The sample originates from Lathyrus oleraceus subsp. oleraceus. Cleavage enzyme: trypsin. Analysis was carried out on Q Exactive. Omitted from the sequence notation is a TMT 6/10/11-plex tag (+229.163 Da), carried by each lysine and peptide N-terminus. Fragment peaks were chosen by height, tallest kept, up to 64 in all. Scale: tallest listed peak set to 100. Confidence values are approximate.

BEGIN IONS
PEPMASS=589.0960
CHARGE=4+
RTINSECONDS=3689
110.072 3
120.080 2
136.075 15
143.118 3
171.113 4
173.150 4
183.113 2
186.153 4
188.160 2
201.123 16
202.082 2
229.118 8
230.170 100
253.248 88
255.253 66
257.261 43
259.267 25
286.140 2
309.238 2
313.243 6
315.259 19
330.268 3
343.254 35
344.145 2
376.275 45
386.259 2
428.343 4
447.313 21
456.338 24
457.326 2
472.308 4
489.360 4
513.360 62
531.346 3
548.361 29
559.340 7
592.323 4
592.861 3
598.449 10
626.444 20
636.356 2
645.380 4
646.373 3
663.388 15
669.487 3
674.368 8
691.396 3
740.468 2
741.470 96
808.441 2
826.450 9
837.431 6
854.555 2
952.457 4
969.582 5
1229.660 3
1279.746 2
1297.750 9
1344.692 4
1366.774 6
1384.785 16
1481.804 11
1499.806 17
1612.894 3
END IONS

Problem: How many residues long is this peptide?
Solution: 15 amino acid residues.

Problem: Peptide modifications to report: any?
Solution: Nope.

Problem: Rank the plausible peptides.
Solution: IIGIDIDSNKYDTAK
Estimated probability: 99%
Next best: none close

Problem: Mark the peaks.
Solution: Y immonium at 136.08 | int(IG-CO) at 143.12 | int(IG) at 171.11 | int(ID-CO) at 201.12 | int(SN) at 202.08 | int(ID) at 229.12 | whole tag at 230.17 | int(GID) at 286.14 | a1 at 315.26 | b1 at 343.25 | int(DID) at 344.15 | y1 at 376.28 | a2 at 428.34 | y2 at 447.31 | b2 at 456.34 | int(NK) at 472.31 | b3 at 513.36 | y3 at 548.36 | int(SNK) at 559.34 | a4 at 598.45 | b4 at 626.44 | int(KYD) at 636.36 | y4-H2O at 645.38 | y4 at 663.39 | int(DSNK) at 674.37 | b5 at 741.47 | y5-H2O at 808.44 | y5 at 826.45 | b6 at 854.56 | b7 at 969.58 | y7-H2O at 1279.75 | y7 at 1297.75 | y8-H2O at 1366.77 | y8 at 1384.79 | y9-H2O at 1481.80 | y9 at 1499.81 | y10 at 1612.89

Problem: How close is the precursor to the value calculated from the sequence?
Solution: Taking 589.0950 as the calculated m/z, the error equals +1.7 ppm.

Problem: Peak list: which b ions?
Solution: b1, b2, b3, b4, b5, b6 and b7.

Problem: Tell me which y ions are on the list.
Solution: y1, y2, y3, y4, y5, y7, y8, y9 and y10.

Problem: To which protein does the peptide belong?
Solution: Alcohol dehydrogenase class-3 (P80572, Pisum sativum), residues 221 to 235 (shared; other genes: 1).